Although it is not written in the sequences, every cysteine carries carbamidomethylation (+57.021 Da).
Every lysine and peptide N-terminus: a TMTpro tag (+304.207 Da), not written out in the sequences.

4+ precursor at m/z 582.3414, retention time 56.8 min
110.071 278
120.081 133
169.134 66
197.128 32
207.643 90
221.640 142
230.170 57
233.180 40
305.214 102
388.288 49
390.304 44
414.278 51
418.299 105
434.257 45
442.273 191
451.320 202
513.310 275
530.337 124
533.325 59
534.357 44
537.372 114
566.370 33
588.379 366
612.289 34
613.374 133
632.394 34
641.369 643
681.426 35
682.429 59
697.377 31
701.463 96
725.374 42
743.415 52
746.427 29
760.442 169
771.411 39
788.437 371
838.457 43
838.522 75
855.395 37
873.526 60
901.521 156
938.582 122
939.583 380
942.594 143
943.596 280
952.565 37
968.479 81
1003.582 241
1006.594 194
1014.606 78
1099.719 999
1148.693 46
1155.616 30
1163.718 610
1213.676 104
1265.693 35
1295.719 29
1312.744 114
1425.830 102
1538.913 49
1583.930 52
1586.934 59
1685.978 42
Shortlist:
* HAQFLLVNFNHIHK | 99%
PTMs: only the fixed ones
Molecular formula: C97[13C]14H170N26[15N]4O24
Mass error: +0.4 ppm
Precursor neutral mass: 2325.336 Da
Peak annotations:
641.369	b3
788.437	b4
588.379	y2
110.071	immonium H
513.310	b2
451.320	y1
442.273	b1
760.442	a4
901.521	b5
221.640	b1^2+
613.374	a3
120.081	immonium F
1312.744	y8
1213.676	y7
305.214	whole tag
1425.830	y9
701.463	y3
1014.606	b6
838.522	y4
873.526	a5
414.278	a1
1538.913	y10
1685.978	y11
771.411	b4-NH3
952.565	y5
1295.719	y8-NH3

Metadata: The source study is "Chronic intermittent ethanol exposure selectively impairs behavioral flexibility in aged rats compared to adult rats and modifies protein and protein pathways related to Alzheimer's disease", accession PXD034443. The sample under study is from Rattus norvegicus. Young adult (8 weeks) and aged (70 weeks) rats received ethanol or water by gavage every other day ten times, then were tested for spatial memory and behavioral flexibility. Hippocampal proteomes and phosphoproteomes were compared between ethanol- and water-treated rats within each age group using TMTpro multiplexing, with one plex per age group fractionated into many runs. Recorded for this sample: material: hippocampus; time: aged (70 weeks old at start); tmt mix: ethanol gavage and water gavage rats; fraction: 22. The proteins underwent trypsin digestion. Instrument | Q Exactive HF.